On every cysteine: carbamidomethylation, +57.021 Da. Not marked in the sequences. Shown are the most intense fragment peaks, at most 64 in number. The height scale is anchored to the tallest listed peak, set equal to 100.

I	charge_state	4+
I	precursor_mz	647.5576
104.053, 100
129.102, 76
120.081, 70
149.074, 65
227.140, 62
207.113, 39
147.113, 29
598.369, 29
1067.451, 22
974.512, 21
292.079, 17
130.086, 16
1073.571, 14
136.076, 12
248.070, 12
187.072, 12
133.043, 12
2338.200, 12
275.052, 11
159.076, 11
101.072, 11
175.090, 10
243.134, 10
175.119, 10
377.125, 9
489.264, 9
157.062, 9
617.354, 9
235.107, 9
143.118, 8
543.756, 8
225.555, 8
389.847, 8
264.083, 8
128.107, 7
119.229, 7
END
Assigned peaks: 104.053 [imm(M)], 120.081 [imm(F)], 129.102 [y1-H2O], 130.086 [y1-NH3], 133.043 [imm(C(cam))], 147.113 [y1], 264.083 [a2], 292.079 [b2], 489.264 [y5], 617.354 [y6], 974.512 [y9], 1073.571 [y10]
Leading candidate: MCSFMSDDKLDALVDELKAEAAK 90%
Modifications: only the fixed ones | Theoretical neutral mass: 2586.2016 Da | Bonds covered: 6 of 22 | Source protein: NADH dehydrogenase chain E (nuoE, Q0KCS6) | Taxon: Cupriavidus necator | Order taken from the database: M1-C2, S3-L13, D15-L17, A19-A22

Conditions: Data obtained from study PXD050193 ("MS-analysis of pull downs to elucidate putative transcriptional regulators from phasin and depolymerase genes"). The specimen is from Cupriavidus necator H16. Conditions of this sample: strain: Re2058/pCB113 (derived from H16); material: promoter pull-down eluate from crude protein extract; medium: mineral salts medium with canola oil and urea; treatment: promoter DNA pull-down. Protease for the digest: trypsin. Measured on Q Exactive HF. Fragment peaks have been charge-reduced to 1+ wherever their charge could be determined.